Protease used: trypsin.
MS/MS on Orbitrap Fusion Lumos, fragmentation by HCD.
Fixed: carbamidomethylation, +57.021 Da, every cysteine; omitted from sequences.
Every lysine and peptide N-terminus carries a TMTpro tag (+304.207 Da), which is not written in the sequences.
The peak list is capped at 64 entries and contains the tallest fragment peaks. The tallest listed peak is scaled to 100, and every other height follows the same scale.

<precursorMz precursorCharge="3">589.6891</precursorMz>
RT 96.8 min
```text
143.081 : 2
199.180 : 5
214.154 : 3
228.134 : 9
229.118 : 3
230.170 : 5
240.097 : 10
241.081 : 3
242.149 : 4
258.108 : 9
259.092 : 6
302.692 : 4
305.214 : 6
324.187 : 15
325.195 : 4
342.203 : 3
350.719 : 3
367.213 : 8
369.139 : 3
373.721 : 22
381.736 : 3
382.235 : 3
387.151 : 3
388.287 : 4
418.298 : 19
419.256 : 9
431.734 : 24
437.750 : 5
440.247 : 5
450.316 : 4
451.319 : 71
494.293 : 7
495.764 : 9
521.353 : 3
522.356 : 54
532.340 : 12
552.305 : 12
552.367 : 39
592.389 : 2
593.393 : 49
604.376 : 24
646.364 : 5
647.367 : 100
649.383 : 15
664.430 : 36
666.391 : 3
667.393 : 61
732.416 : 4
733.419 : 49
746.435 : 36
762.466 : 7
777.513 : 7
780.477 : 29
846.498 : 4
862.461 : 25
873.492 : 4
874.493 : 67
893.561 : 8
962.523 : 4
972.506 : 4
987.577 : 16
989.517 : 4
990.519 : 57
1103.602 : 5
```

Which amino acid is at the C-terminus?
Lysine (K)

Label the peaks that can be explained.
mz,ion
214.154,int QL-CO
228.134,int VQ
229.118,int LD
242.149,int QL
305.214,whole tag
325.195,y(3)-H2O^2+
342.203,int LLD
381.736,y(4)-H2O^2+
419.256,b(1)
451.319,y(1)
532.340,b(2)
552.367,y(2)
647.367,b(3)
649.383,y(3)-H2O
666.391,y(9)-NH3^2+
667.393,y(3)
746.435,b(4)
762.466,y(4)-H2O
780.477,y(4)
846.498,a(5)
874.493,b(5)
893.561,y(5)
987.577,b(6)

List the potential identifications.
NLDVQLLDTK (confidence 0.99)
Another precursor seems to contribute: LWEEQLAAAK, 3+, precursor 589.68. Ions: y(2) 522.356, y(3) 593.393, b(2) 604.376, y(4) 664.430, b(3) 733.419, y(5) 777.513, b(4) 862.461, b(5) 990.519, b(6) 1103.602